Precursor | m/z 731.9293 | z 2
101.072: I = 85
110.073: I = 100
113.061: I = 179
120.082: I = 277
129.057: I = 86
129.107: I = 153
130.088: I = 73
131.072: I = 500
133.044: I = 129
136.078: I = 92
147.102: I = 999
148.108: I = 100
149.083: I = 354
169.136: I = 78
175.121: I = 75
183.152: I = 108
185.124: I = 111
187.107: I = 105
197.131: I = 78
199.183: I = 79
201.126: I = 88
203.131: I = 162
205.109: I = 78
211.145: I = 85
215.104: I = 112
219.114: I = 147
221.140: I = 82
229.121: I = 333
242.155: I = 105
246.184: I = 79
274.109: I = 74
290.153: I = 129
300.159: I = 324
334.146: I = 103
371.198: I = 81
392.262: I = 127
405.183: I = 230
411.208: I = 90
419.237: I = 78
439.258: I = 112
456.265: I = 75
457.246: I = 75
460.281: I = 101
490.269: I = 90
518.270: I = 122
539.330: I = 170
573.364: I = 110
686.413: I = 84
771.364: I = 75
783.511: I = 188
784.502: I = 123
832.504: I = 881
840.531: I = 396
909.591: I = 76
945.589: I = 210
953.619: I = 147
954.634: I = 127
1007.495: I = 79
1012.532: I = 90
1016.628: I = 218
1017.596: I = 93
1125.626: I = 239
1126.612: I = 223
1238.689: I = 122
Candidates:
- LDAFALPLTNLFK	strong
PTMs: none; Calculated mass: 1461.8232 Da; Intensity explained: 29%; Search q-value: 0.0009; Protein: Exportin-2 (CSE1L, P55060); Measured neutral mass: 1461.844 Da; Termini: one end was not made by the enzyme; Stretches of unproven order: L1-D2, P7-K13
Annotation: y7 832.50, y8 945.59, y9 1016.63, b2 229.12, b3 300.16, b5 518.27, y1-NH3 130.09, a2 201.13, a5 490.27, int AFA 290.15, int DAF 334.15, int DAFA 405.18, imm. F 120.08

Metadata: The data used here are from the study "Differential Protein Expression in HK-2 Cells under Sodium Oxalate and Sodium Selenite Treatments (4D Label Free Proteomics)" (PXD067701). The sample is from Homo sapiens. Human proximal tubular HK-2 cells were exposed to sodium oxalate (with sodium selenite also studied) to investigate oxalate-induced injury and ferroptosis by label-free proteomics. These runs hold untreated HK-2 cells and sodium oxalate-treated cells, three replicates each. Recorded for this sample: strain: HK-2; material: cells. Enzymatic digestion was performed using trypsin. Fragmentation: HCD; instrument: Q Exactive.